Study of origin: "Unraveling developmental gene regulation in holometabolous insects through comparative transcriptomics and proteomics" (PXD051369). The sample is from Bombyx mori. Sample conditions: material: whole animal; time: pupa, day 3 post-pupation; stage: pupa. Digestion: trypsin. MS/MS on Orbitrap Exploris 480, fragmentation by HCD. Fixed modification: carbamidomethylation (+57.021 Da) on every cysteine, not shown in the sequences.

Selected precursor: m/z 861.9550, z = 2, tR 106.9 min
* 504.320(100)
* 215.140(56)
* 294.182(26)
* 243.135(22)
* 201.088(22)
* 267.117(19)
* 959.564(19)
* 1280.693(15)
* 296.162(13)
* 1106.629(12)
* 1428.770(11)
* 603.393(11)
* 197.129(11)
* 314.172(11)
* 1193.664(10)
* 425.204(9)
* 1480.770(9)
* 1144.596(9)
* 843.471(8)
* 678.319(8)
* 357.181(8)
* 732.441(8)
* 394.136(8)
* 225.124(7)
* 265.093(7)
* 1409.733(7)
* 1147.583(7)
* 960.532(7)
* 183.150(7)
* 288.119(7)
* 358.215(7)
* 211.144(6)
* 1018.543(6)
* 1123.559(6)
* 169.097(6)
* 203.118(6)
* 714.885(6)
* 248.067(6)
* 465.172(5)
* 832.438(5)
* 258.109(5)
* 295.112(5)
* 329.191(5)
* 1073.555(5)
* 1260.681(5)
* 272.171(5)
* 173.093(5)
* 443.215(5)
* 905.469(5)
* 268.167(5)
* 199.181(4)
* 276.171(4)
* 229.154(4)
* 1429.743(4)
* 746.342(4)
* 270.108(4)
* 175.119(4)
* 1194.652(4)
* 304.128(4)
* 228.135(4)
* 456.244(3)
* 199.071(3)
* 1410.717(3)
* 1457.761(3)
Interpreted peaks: y2+ at 294.182, y4+ at 504.320, y5+ at 603.393, y6+ at 732.441, y8+ at 959.564, y9+ at 1106.629, y10+ at 1193.664, y11+ at 1280.693, y12+ at 1409.733, y13+ at 1480.770, b2+ at 243.135, b3+ at 314.172, b4+ at 443.215, b13+ at 1429.743, y2-H2O+ at 276.171, y7-NH3+ at 843.471, b2-H2O+ at 225.124, b3-H2O+ at 296.162, b4-H2O+ at 425.204, b7-H2O+ at 746.342, a2+ at 215.140, int. AE-CO at 173.093, int. PI-CO at 183.150, int. VP at 197.129, int. AE at 201.088, int. PI at 211.144, int. VQ at 228.135, int. QE at 258.109, int. AES-H2O at 270.108, int. AES at 288.119, int. VQE at 357.181, int. PIF at 358.215, int. VQEV at 456.244
Sequences that fit:
#1 EIAESSFVQEVPIFK	near certain
Theoretical neutral mass: 1721.8876 Da
Mass error: +4.6 ppm
Matched intensity: 71%
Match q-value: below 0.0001
Protein match: K Homology domain-containing protein (A0A8R2QUL6)
Position in protein: 570-584
Observed mass: 1721.895 Da